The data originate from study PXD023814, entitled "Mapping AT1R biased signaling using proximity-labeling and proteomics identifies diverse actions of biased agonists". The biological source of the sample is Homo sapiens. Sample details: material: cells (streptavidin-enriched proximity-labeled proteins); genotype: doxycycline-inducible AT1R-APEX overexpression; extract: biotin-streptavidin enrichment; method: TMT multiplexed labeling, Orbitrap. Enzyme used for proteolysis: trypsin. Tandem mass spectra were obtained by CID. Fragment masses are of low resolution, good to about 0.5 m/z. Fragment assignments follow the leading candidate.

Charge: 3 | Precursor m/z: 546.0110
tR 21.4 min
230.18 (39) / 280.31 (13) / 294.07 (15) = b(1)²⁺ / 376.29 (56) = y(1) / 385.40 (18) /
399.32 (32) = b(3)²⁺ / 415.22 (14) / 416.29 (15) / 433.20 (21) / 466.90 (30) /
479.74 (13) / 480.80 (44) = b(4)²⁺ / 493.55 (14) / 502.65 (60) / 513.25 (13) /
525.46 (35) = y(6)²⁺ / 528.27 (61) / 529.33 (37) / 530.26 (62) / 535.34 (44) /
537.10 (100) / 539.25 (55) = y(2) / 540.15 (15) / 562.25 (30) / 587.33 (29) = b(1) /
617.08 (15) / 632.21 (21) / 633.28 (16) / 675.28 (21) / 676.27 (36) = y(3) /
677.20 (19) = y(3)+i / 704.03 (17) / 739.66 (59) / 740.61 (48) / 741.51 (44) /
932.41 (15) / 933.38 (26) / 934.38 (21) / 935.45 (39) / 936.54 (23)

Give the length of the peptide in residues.
Length: 7 residues.

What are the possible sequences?
(tmt)-K(tmt)PLYHYK(tmt) [confident]

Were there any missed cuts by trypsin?
It has none.

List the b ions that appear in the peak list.
b1, b3 and b4.

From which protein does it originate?
TRAF2 and NCK-interacting protein kinase (TNIK, Q9UKE5), residues 516 to 522.

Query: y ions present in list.
y1, y2, y3 and y6.